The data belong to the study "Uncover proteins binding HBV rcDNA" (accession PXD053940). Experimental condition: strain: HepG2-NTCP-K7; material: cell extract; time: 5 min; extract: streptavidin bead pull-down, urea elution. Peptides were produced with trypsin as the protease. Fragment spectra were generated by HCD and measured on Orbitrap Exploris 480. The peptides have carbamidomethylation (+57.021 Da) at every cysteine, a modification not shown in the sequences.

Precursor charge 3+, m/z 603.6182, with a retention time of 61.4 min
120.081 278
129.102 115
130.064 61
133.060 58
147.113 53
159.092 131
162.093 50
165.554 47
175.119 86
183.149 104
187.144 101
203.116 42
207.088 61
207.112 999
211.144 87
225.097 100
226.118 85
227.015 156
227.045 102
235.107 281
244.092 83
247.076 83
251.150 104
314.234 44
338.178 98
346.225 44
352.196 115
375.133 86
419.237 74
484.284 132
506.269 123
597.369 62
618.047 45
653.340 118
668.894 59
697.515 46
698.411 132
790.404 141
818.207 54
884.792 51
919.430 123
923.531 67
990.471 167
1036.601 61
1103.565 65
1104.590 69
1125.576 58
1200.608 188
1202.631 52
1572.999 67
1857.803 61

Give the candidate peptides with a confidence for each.
* SFMDQPLAEHFSPFR 99%

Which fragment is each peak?
175.119	y1 +R
419.237	y3 +PF
506.269	y4 +S
653.340	y5 +F
790.404	y6 +H
919.430	y7 +E
990.471	y8 +A
1103.565	y9 +L
1200.608	y10 +P
235.107	b2 +SF
207.112	a2
183.149	PL-CO internal
211.144	PL internal
226.118	QP internal
244.092	DQ internal
247.076	MD internal
375.133	MDQ internal
120.081	F immonium

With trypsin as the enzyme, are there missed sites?
No missed sites.